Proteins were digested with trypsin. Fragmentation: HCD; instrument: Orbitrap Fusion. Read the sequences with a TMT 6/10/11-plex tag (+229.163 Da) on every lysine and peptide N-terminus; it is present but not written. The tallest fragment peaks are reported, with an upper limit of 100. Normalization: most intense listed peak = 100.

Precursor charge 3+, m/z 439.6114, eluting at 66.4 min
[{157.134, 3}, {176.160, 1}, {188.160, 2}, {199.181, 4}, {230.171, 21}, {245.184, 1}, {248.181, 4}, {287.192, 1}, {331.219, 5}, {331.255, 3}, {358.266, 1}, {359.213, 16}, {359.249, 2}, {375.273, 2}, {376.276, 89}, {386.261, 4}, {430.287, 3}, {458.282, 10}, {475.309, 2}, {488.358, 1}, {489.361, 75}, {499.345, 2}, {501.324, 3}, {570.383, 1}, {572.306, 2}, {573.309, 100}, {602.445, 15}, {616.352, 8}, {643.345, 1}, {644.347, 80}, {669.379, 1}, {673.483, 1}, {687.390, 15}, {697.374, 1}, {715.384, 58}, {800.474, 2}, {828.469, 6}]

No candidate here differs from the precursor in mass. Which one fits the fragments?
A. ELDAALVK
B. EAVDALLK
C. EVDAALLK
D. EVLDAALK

C, i.e. EVDAALLK. b and y ions matched in the spectrum: 2 for A, 9 for B, 11 for C and 6 for D.

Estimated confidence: near certain
Ions assigned: {"573.309": "b_3", "376.276": "y_1", "644.347": "b_4", "489.361": "y_2", "715.384": "b_5", "230.171": "whole tag", "359.213": "b_1", "687.390": "a_5", "602.445": "y_3", "458.282": "b_2", "616.352": "a_4", "828.469": "b_6", "331.219": "a_1", "430.287": "a_2", "359.249": "y_1-NH3", "800.474": "a_6", "673.483": "y_4", "358.266": "y_1-H2O", "697.374": "b_5-H2O", "245.184": "y_2^2+"}